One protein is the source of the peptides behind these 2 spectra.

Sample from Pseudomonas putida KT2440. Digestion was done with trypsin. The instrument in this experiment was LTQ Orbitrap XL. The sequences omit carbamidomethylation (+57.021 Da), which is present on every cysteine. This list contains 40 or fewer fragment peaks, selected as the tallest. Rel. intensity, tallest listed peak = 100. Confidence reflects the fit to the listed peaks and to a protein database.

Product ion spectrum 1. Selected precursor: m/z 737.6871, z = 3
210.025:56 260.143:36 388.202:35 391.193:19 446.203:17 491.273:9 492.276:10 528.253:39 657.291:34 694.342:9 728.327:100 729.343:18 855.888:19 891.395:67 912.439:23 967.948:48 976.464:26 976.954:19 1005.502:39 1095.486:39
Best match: MKQLSKAEAEGFYAEHSER (confidence 0.99)
Annotation: [(391.19, "y3"), (528.25, "y4"), (657.29, "y5"), (728.33, "y6"), (891.40, "y7"), (446.20, "y7^2"), (1095.49, "y9"), (855.89, "y15^2"), (912.44, "y16^2"), (976.46, "y17^2"), (260.14, "b2"), (388.20, "b3"), (967.95, "y17-NH3^2")]

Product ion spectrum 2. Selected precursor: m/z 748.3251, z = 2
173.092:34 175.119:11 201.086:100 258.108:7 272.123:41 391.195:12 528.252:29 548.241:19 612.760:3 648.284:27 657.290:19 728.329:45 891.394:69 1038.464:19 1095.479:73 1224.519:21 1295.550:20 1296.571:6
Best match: AEAEGFYAEHSER (confidence 0.99)
Annotation: [(175.12, "y1"), (391.20, "y3"), (528.25, "y4"), (657.29, "y5"), (728.33, "y6"), (891.39, "y7"), (1038.46, "y8"), (1095.48, "y9"), (548.24, "y9^2"), (1224.52, "y10"), (612.76, "y10^2"), (1295.55, "y11"), (648.28, "y11^2"), (201.09, "b2"), (272.12, "b3"), (173.09, "a2"), (258.11, "int. AEG")]

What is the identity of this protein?
Nucleoside diphosphate kinase (ndk, Q88PK1).

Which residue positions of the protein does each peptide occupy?
MKQLSKAEAEGFYAEHSER (39-57), AEAEGFYAEHSER (45-57).

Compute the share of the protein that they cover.
The peptides cover 19 of the 141 residues, i.e. 13%.